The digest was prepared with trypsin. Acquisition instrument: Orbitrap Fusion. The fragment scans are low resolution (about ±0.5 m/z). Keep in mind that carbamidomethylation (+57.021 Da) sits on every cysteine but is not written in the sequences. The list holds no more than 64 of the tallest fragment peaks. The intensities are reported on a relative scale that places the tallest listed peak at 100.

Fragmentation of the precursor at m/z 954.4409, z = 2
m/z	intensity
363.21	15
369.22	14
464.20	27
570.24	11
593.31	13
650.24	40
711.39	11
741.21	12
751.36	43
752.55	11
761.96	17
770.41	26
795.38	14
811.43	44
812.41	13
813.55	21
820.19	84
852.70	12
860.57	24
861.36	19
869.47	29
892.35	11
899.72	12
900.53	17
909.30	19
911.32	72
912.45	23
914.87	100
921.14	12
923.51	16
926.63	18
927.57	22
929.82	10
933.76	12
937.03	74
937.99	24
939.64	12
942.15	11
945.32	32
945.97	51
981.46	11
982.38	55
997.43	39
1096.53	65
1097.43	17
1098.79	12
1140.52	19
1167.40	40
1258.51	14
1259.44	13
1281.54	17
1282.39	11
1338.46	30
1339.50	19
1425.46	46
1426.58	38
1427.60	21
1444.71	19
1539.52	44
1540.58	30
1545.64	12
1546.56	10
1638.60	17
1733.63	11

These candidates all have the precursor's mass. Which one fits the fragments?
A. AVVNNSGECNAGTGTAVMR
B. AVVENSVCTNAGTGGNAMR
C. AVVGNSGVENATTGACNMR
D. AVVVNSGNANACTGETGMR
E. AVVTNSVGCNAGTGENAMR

AVVVNSGNANACTGETGMR, choice D. A count of matched b and y ions gives 4 for A, 4 for B, 7 for C, 27 for D and 4 for E.

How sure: confident
Labelled peaks: 363.21 y3; 369.22 b4; 464.20 y4; 570.24 b6; 593.31 y5; 650.24 y6; 741.21 b8; 751.36 y7; 752.55 y7 isotope; 770.41 y15++; 795.38 b9-NH3; 812.41 b9; 820.19 y16++; 869.47 y17++; 909.30 b10-NH3; 911.32 y8; 912.45 y8 isotope; 945.32 prec-H2O++; 982.38 y9; 997.43 b11; 1096.53 y10; 1097.43 y10 isotope; 1140.52 b12-NH3; 1167.40 y11; 1258.51 b13; 1259.44 b13 isotope; 1281.54 y12; 1282.39 y12 isotope; 1338.46 y13; 1339.50 y13 isotope; 1425.46 y14; 1426.58 y14 isotope; 1444.71 b15; 1539.52 y15; 1540.58 y15 isotope; 1545.64 b16; 1546.56 b16 isotope; 1638.60 y16; 1733.63 b18